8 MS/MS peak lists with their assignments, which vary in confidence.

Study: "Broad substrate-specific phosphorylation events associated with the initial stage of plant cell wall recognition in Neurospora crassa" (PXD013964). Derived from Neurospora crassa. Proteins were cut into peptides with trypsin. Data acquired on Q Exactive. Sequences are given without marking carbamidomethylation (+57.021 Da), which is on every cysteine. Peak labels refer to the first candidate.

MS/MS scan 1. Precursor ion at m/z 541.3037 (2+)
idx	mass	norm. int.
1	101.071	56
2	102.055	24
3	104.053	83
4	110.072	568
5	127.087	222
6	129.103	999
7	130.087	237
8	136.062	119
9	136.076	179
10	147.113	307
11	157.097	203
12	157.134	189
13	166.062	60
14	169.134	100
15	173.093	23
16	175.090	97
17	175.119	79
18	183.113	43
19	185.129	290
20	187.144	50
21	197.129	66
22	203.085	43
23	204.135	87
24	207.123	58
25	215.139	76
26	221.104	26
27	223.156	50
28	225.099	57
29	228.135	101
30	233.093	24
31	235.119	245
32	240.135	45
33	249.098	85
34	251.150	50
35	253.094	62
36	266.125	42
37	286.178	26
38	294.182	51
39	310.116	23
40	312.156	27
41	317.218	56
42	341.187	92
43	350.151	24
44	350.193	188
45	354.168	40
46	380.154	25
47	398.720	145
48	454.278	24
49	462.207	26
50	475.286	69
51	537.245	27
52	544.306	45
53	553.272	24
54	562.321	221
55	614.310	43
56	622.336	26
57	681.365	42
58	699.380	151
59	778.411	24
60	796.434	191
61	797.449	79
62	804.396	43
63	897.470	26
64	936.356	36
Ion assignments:
* 110.072 = imm H
* 129.103 = y1-H2O
* 130.087 = y1-NH3
* 147.113 = y1
* 157.134 = a2
* 173.093 = internal AT
* 185.129 = b2
* 207.123 = internal PH-CO
* 225.099 = internal HS
* 235.119 = internal PH
* 286.178 = b3
* 317.218 = y3
* 341.187 = y7-H2O 2+
* 350.193 = y7 2+
* 398.720 = y8 2+
* 475.286 = y5
* 537.245 = internal PHSGTG
* 544.306 = y6-H2O
* 562.321 = y6
* 681.365 = y7-H2O
* 699.380 = y7
* 796.434 = y8
* 804.396 = b9-H2O
Candidates:
* LATPHSGTGIK, probability 0.99
Modifications: none
Formula: C47H80N14O15
Calculated monoisotopic mass: 1080.5928 Da
Explained intensity: 62%
Bond coverage: 7 of 10
Source protein: Mitochondrial-processing peptidase subunit beta (pep, P11913)
Stretches of unproven order: L1-A2, G7-T8, G9-I10

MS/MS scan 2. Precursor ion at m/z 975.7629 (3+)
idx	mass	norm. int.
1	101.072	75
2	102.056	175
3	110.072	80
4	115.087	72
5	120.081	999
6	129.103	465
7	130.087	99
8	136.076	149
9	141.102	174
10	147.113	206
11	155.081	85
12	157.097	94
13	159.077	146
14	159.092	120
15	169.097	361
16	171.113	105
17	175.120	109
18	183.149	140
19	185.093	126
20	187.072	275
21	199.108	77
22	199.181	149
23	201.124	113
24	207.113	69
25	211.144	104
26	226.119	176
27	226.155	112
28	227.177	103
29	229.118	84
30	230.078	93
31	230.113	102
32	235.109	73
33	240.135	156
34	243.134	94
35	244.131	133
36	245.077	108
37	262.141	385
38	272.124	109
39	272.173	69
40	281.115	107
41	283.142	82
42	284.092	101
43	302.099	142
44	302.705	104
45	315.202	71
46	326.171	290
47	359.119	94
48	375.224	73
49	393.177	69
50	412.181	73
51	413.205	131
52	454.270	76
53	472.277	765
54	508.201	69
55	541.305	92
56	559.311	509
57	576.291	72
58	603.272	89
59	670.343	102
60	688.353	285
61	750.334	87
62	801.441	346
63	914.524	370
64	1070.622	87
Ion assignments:
* 102.056 = imm E
* 120.081 = imm F
* 129.103 = y1-H2O
* 130.087 = y1-NH3
* 136.076 = imm Y
* 147.113 = y1
* 157.097 = internal GV
* 159.077 = internal GT
* 171.113 = internal LG
* 183.149 = internal PL-CO
* 185.093 = internal SP
* 187.072 = internal GE
* 199.181 = internal LL-CO
* 201.124 = internal DL-CO
* 207.113 = a2
* 211.144 = internal PL
* 227.177 = internal LL
* 229.118 = internal DL
* 235.109 = b2
* 243.134 = internal LE
* 244.131 = y2-H2O
* 245.077 = internal DE
* 262.141 = y2
* 272.124 = internal DGV
* 302.099 = internal GED
* 326.171 = internal PLD
* 359.119 = internal GEDG
* 375.224 = y3
* 393.177 = b4
* 413.205 = internal SPLD
* 454.270 = y4-H2O
* 472.277 = y4
* 508.201 = b5
* 541.305 = y5-H2O
* 559.311 = y5
* 603.272 = b6-H2O
* 670.343 = y6-H2O
* 688.353 = y6
* 750.334 = b7
* 801.441 = y7
* 914.524 = y8
* 1070.622 = y10
Candidates:
* FSGTDLEYS[Phospho]DDELGEDGVLLESPLDK via the M+2 peak, probability 0.85
* FSGTDLEY[Phospho]SDDELGEDGVLLESPLDK via the M+2 peak, probability 0.10
Modifications: phosphorylation on S9
Formula: C123H188N27O53P
Calculated monoisotopic mass: 2922.2583 Da
Explained intensity: 77%
Bond coverage: 13 of 25
Source protein: Nonsense-mediated mRNA decay protein (NCU01939, Q7SDN4)
Stretches of unproven order: F1-S2, G3-T4, L6-E7, Y8-D16, G17-V18

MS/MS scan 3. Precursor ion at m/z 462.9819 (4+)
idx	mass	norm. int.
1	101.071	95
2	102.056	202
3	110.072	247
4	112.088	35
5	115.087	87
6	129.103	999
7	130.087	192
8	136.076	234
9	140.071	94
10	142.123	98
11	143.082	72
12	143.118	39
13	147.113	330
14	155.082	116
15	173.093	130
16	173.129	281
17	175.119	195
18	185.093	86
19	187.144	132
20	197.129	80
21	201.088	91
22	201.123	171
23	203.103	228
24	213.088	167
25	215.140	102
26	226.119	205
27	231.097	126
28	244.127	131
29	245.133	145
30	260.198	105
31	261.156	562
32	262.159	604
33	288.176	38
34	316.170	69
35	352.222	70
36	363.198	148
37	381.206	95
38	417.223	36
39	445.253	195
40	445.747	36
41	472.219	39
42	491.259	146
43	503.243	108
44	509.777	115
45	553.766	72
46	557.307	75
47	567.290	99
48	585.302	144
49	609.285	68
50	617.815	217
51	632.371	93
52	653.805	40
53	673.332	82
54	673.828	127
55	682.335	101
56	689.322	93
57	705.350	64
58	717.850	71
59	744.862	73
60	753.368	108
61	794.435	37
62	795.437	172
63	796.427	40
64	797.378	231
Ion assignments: none
Candidates: no peptide assigned

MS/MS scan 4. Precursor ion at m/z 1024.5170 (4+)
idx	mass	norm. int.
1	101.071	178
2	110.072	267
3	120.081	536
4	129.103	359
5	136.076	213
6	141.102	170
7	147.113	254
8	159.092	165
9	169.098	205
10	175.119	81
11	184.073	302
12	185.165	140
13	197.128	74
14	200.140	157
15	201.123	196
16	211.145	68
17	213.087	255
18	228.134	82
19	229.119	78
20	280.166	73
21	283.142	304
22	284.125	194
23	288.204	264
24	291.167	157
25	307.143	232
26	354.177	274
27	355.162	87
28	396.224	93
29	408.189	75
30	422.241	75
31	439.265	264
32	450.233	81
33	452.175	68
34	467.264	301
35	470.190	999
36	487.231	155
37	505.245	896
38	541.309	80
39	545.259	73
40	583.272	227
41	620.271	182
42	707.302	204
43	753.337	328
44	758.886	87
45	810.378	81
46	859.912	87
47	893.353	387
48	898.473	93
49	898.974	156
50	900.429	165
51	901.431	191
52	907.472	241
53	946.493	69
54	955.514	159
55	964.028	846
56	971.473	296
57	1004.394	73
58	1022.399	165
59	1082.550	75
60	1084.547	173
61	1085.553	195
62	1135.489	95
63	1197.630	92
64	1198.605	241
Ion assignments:
* 101.071 = imm Q
* 110.072 = imm H
* 120.081 = imm F
* 129.103 = y1-H2O
* 136.076 = imm Y
* 147.113 = y1
* 201.123 = internal SI
* 211.145 = internal IP
* 213.087 = internal PD
* 229.119 = internal DL
* 284.125 = internal PDA
* 307.143 = y2
* 355.162 = internal PDAA
* 396.224 = b4-NH3
* 408.189 = y3
* 470.190 = internal PDAAD
* 487.231 = y4-H2O
* 505.245 = y4
* 583.272 = internal PDAADL
* 620.271 = y5
* 707.302 = y6
* 758.886 = b14 2+
* 893.353 = y8
* 898.473 = b17-H2O 2+
* 898.974 = b17-NH3 2+
* 907.472 = b17 2+
* 955.514 = b18-NH3 2+
* 964.028 = b18 2+
* 1004.394 = y9-H2O
* 1022.399 = y9
* 1135.489 = y10
* 1198.605 = b23 2+
Candidates:
* KNAVFAVASIYQHSPSLIPDAADLISTFLEGESDPTCK via the M+3 peak, probability 0.90
Modifications: only the fixed ones
Formula: C182H283N45O60S
Calculated monoisotopic mass: 4091.0198 Da
Explained intensity: 62%
Bond coverage: 13 of 37
Source protein: Coatomer subunit beta (NCU04404, Q7RZ70)
Stretches of unproven order: K1-S14, P15-L17, P19-D23, L24-F28, G31-E32

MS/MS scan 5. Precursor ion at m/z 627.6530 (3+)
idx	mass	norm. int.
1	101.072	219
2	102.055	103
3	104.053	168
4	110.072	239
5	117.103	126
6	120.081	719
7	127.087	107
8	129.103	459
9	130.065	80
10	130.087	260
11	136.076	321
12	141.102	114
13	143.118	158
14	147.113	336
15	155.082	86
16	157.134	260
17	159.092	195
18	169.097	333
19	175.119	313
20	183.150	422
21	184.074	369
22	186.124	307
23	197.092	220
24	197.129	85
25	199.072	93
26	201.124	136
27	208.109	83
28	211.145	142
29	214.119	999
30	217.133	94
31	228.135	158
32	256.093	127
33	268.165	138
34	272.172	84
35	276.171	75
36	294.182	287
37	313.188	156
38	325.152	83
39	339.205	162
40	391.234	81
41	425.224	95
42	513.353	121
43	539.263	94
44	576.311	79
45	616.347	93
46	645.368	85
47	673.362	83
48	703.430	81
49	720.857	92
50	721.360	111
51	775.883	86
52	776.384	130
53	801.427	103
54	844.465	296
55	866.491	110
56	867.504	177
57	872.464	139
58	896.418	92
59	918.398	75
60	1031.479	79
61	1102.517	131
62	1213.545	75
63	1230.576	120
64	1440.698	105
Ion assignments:
* 101.072 = imm Q
* 102.055 = imm E
* 104.053 = imm M
* 120.081 = imm F
* 129.103 = y1-H2O
* 130.087 = y1-NH3
* 147.113 = y1
* 186.124 = a2
* 197.092 = b2-NH3
* 214.119 = b2
* 276.171 = y2-H2O
* 294.182 = y2
* 313.188 = b3
* 425.224 = y3
* 539.263 = y4
* 720.857 = y12 2+
* 721.360 = y12 2+ isotope
* 775.883 = y13-H2O 2+
* 776.384 = y13-NH3 2+
* 918.398 = y7
* 1031.479 = y8
* 1102.517 = y9
* 1213.545 = y10-NH3
* 1230.576 = y10
* 1440.698 = y12
Candidates:
* VNVQPIQAIEEVNMFK with a sodium ion in place of a proton (+21.982 Da); the site is not settled, probability 0.90
Source protein: Nascent polypeptide-associated complex subunit beta (npc-2, Q7SDU4)

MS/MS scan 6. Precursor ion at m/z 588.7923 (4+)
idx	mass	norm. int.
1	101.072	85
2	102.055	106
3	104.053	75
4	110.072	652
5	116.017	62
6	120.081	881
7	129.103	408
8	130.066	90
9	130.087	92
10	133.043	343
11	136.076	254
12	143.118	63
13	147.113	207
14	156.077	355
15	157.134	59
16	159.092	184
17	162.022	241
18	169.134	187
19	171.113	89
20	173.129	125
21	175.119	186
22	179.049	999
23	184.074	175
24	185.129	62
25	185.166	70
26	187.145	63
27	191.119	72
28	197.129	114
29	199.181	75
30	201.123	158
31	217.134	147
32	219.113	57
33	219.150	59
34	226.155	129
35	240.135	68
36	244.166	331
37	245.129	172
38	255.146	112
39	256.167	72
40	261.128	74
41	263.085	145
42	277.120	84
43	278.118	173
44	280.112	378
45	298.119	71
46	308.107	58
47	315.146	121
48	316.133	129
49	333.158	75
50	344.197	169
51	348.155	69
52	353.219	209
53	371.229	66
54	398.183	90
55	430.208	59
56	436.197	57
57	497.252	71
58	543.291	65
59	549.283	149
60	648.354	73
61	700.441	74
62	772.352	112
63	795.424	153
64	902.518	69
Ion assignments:
* 102.055 = imm E
* 110.072 = imm H
* 120.081 = imm F
* 129.103 = y1-H2O
* 130.087 = y1-NH3
* 133.043 = a1
* 136.076 = imm Y
* 147.113 = y1
* 226.155 = y2-H2O
* 244.166 = y2
* 280.112 = a2
* 308.107 = b2
* 344.197 = internal PFV
* 348.155 = internal FEA
* 543.291 = y10-NH3 2+
* 700.441 = y6
Candidates:
* CFEAFYHFFHAGHPFVLPK via the M+1 peak, probability 0.55

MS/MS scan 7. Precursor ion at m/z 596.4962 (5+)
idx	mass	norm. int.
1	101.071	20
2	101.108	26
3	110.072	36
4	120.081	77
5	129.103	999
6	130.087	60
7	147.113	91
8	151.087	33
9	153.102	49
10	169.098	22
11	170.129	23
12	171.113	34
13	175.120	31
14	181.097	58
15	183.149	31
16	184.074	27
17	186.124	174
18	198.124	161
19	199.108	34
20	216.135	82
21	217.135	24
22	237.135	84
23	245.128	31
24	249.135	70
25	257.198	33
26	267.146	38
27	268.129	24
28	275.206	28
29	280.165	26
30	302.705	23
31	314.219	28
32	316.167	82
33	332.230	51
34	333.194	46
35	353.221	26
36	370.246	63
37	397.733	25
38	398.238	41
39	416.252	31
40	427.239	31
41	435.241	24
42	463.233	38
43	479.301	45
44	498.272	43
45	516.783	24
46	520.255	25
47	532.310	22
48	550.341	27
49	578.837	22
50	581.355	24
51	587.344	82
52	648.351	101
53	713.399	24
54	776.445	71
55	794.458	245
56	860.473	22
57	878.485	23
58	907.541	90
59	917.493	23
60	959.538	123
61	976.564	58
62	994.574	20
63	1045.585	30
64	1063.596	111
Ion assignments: none
Candidates: unidentified

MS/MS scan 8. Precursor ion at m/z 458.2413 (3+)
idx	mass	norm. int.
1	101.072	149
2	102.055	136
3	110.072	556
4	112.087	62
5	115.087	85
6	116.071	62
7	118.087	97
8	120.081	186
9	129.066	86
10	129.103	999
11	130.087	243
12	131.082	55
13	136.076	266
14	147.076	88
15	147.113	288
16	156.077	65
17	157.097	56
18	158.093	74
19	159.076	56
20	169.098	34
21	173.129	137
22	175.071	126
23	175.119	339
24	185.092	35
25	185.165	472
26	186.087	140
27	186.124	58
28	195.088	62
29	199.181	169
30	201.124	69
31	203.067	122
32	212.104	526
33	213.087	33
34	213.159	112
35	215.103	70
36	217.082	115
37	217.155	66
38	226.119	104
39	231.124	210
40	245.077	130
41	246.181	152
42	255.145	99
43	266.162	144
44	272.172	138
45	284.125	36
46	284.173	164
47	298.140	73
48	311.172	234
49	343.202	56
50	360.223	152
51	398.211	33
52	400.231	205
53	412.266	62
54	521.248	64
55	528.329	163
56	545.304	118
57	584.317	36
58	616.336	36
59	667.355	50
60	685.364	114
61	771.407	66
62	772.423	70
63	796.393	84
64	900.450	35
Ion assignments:
* 101.072 = imm Q
* 102.055 = imm E
* 112.087 = imm R-NH3
* 158.093 = y1-NH3
* 175.119 = y1
* 199.181 = a2
* 400.231 = y3
* 528.329 = y4
* 771.407 = y7
* 900.450 = y8
Candidates:
* LIDEEGADKPQR via the M+2 peak, probability 0.60